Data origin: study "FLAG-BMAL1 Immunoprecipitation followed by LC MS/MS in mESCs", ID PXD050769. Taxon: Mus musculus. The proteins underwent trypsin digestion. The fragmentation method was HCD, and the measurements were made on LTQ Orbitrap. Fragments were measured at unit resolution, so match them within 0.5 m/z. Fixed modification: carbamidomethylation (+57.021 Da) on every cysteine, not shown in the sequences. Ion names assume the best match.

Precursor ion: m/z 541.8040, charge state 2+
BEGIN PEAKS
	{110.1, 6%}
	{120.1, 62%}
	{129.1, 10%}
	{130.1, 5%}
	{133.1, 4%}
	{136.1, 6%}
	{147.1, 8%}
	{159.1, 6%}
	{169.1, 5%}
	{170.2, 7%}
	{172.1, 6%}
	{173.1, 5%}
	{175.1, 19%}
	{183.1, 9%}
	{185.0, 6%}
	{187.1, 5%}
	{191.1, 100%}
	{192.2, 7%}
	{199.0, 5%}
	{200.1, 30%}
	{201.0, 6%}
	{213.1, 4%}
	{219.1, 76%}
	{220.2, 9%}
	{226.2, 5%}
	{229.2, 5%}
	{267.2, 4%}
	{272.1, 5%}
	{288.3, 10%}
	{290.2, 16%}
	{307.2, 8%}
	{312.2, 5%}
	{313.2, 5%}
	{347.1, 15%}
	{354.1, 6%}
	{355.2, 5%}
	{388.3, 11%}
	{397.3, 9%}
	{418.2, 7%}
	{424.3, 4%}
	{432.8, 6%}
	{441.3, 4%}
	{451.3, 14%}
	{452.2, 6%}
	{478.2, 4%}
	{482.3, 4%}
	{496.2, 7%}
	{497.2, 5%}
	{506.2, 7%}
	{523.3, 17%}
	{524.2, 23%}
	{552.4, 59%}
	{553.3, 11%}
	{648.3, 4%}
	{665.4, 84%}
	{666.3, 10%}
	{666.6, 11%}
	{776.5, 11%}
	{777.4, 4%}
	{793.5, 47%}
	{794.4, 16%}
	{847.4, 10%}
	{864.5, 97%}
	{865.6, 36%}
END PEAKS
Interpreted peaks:
- y1 +R, 175.1
- y2 +L, 288.3
- y3 +Y, 451.3
- y4 +T, 552.4
- y5 +L, 665.4
- y6 +Q, 793.5
- y6^2, 397.3
- y7 +A, 864.5
- y7^2, 432.8
- b2 +AF, 219.1
- b3 +A, 290.2
- b4 +Q, 418.2
- y5-17, 648.3
- y6-17, 776.5
- y6-18^2, 388.3
- y7-17, 847.4
- b3-18, 272.1
- a2, 191.1
- F immonium, 120.1
- Y immonium, 136.1
- y3 iso1, 452.2
- y4 iso1, 553.3
- y5 iso1, 666.3
- y6 iso1, 794.4
- y7 iso1, 865.6
Putative peptide: AFAQLTYLR (very high)
Mods: none; Formula: C51H79N13O13; Precursor mass error: +1.3 ppm; Cleavages seen: 7 of 8; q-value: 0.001; Neutral mass: 1081.593 Da